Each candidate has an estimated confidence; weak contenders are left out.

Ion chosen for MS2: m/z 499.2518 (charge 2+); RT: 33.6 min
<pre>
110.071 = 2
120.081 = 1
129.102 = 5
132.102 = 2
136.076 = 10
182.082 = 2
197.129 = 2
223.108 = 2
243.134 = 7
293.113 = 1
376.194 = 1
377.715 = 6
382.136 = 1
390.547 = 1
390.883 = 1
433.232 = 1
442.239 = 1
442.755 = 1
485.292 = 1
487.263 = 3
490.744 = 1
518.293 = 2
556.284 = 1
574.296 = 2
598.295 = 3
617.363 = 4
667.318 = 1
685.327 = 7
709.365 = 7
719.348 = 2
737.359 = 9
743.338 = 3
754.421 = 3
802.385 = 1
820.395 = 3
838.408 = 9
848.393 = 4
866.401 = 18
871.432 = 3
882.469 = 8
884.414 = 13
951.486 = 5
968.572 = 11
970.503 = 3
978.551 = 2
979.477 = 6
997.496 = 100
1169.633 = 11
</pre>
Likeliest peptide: DRSKSYEL
Confidence: 99%
Close rivals: nothing close
Molecular formula: C42H68N12O16
Cleavages seen: 5 of 7
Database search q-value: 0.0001
Protein match: Inositol-tetrakisphosphate 1-kinase (ITPK1, Q13572)
Protein positions: 105-112
Species: Homo sapiens
Identified fragments:
precursor	997.496
b7	866.401
immonium Y	136.076
b6	737.359
a7	838.408
y7	882.469
a6	709.365
y2-H2O	243.134
b7-H2O	848.393
b4	487.263
b5	574.296
b6-H2O	719.348
y1	132.102
precursor-NH3^2	490.744
b5-H2O	556.284
Looks chimeric with: DEHVRTEL [z=2] - b3 382.136, y4 518.293, y5 617.363, y6 754.421

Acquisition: Sample source (organism): Homo sapiens. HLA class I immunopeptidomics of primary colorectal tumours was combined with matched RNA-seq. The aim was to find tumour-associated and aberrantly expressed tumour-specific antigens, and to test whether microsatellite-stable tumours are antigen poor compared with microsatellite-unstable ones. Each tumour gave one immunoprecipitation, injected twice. The sample: material: primary tumor tissue (colon); clinical group: colorectal adenocarcinoma; extract: HLA class I peptides (W6/32 immunoprecipitation). No protease step here; the peptides were measured undigested. Instrument used: Orbitrap Ascend.